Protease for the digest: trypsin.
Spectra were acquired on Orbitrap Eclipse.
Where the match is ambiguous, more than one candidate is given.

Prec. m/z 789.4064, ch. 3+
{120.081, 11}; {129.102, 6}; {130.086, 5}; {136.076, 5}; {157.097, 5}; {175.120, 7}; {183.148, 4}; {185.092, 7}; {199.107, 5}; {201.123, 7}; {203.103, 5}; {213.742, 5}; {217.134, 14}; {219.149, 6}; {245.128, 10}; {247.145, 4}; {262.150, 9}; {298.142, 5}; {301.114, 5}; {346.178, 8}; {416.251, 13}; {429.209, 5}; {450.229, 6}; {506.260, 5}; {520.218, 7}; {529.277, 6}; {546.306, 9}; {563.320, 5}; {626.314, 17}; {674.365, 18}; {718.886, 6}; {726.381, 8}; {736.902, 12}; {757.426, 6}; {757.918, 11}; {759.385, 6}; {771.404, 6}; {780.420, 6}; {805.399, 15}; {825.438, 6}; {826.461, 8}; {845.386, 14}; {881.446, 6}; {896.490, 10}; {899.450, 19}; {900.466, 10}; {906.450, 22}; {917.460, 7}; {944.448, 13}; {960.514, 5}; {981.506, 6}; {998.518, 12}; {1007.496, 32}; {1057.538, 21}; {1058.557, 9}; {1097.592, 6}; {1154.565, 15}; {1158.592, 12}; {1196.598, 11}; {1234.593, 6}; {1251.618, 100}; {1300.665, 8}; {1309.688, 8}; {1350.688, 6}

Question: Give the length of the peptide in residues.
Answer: Residues: 23.

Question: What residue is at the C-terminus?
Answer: R = arginine.

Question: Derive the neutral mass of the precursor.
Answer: It comes to 2365.197 Da, via (m/z − 1.00728) × 3.

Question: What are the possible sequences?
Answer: TTASGVELGTVVPFTTMQNAVSR
P(correct): 0.99
Other candidates: nothing close

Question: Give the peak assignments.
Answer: 120.081 -> immonium F, 129.102 -> GV-CO internal, 157.097 -> GV internal, 175.120 -> y1+, 185.092 -> b2-H2O+, 201.123 -> TV internal, 203.103 -> b2+, 245.128 -> y2-NH3+, 262.150 -> y2+, 346.178 -> PFT internal, 529.277 -> y5-NH3+, 546.306 -> y5+, 626.314 -> y11++, 674.365 -> y6+, 759.385 -> b8+, 805.399 -> y7+, 899.450 -> b10-H2O+, 906.450 -> y8+, 917.460 -> b10+, 998.518 -> b11-H2O+, 1007.496 -> y9+, 1097.592 -> b12-H2O+, 1154.565 -> y10+, 1234.593 -> y11-NH3+, 1251.618 -> y11+, 1350.688 -> y12+

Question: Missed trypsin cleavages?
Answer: No missed sites.

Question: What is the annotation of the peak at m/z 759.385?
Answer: The ion b8+ accounts for m/z 759.385: the first 8 residues (TTASGVEL), charge 1+.

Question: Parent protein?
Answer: Dihydrolipoamide acetyltransferase component of pyruvate dehydrogenase complex (KIW84_065047, A0A9D5A927, Pisum sativum), residues 237 to 259.

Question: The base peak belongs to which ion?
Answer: Ion: y11+. m/z: 1251.618. Corresponds to the last 11 residues (PFTTMQNAVSR), charge 1+.